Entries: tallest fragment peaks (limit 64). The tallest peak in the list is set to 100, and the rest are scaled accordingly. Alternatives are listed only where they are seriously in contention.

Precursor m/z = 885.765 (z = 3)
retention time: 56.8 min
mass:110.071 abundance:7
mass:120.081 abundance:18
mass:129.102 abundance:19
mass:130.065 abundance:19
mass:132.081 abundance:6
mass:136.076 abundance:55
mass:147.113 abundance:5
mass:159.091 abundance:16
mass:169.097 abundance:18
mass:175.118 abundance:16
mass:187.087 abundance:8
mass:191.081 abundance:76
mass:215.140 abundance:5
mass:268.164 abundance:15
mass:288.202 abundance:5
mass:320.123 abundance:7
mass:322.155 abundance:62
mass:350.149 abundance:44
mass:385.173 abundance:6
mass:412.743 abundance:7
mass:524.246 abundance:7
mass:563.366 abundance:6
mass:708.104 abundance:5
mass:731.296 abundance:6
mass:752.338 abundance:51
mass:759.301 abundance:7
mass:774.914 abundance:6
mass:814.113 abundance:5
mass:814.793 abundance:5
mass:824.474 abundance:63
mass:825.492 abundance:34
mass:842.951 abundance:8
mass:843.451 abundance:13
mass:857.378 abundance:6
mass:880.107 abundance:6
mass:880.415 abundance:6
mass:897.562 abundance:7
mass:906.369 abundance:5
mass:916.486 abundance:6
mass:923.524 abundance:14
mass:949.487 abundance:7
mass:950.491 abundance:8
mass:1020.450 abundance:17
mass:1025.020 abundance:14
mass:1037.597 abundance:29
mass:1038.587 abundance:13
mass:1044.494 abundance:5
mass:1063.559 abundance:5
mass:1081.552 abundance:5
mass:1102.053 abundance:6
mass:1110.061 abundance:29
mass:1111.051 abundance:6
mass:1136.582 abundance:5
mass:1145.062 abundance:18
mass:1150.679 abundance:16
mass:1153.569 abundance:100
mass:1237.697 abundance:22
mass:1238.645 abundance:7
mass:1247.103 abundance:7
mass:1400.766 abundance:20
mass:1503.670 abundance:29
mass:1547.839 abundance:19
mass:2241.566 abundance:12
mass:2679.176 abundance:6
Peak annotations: immonium H (110.071) | immonium F (120.081) | immonium Y (136.076) | immonium W (159.091) | y1 (175.118) | y2 (288.202) | a2 (322.155) | b2 (350.149) | y7++ (412.743) | y4 (563.366) | y7 (824.474) | y14++ (842.951) | y14++ 13C (843.451) | y15++ (916.486) | y9 (1037.597) | y18++ (1081.552) | y19++ (1110.061) | y20-NH3++ (1145.062) | y10 (1150.679) | y20++ (1153.569) | y11 (1237.697) | y12 (1400.766) | y13 (1547.839)
Candidates, best first:
1) YWSGNSEFHFYSINVGGFFKLR, very strong
Calculated monoisotopic mass: 2654.2706 Da
Protein: Tumor necrosis factor ligand superfamily member 11 (TNFSF11, O14788)
Taxon: Homo sapiens
Observed mass: 2654.273 Da

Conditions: The sample was sourced from Homo sapiens. Proteolytic enzyme: trypsin. Frag. method: HCD.